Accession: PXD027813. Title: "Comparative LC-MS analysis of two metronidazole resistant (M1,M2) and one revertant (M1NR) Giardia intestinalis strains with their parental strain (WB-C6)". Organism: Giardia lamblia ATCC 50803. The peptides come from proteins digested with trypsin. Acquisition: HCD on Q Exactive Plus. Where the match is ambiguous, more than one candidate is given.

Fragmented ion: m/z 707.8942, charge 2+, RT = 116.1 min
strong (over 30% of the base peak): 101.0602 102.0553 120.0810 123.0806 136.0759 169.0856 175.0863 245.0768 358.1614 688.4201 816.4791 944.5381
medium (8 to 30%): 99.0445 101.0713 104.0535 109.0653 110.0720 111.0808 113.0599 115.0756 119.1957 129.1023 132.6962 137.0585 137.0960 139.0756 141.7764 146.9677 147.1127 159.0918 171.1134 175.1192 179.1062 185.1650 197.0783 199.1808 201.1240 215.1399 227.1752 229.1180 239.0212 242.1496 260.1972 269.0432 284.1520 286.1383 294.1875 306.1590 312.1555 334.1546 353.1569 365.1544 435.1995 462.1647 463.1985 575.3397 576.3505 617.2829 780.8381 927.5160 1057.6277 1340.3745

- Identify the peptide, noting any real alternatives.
  EDLLQQLSEVLK
Conf.: near certain
Not ruled out: none in contention

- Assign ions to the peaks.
  101.0713 (Imm-Q), 102.0553 (a1), 129.1023 (y1-H2O), 147.1127 (y1), 245.0768 (b2), 260.1972 (y2), 358.1614 (b3), 575.3397 (y5), 688.4201 (y6), 816.4791 (y7), 927.5160 (y8-NH3), 944.5381 (y8), 1057.6277 (y9)

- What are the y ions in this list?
  y1, y2, y5, y6, y7, y8 and y9.

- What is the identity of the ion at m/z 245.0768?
  The ion b2 gives the peak at m/z 245.0768; it corresponds to the first 2 residues (ED), charge 1+.